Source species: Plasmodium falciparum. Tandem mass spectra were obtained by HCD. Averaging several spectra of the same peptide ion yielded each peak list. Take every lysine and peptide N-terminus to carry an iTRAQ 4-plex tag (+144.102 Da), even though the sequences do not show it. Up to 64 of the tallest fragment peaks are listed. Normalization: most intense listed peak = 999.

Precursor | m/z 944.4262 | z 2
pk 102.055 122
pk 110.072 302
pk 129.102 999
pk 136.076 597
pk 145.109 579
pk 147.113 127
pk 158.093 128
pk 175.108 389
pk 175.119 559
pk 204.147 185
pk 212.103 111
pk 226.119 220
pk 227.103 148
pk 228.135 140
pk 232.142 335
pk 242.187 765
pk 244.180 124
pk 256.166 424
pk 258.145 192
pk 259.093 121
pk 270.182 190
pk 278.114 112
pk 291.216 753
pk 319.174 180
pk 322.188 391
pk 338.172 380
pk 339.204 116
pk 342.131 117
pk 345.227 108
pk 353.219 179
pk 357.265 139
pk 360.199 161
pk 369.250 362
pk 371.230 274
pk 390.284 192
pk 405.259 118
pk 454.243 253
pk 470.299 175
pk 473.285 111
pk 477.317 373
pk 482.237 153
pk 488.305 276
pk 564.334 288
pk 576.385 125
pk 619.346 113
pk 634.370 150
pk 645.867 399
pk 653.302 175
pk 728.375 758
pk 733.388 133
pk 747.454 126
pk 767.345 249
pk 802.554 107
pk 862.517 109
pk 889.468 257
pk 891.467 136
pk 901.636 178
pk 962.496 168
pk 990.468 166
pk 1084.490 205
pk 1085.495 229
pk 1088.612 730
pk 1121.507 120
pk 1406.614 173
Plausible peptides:
- SSYGNNMFDYNYLR: 0.99
Calculated mass: 1886.8379 Da
Explained intensity: 27%
Bonds covered: 8 of 13
Order not fixed by the main ion series: G4-N5, F8-D9, Y10-L13
Explained peaks: y1 at 175.119 | y5 at 728.375 | y7 at 990.468 | y8 at 1121.507 | y11 at 1406.614 | b1 at 232.142 | b2 at 319.174 | b3 at 482.237 | b5 at 653.302 | b6 at 767.345 | y1-NH3 at 158.093 | a1 at 204.147 | a3 at 454.243 | imm Y at 136.076 | whole tag at 145.109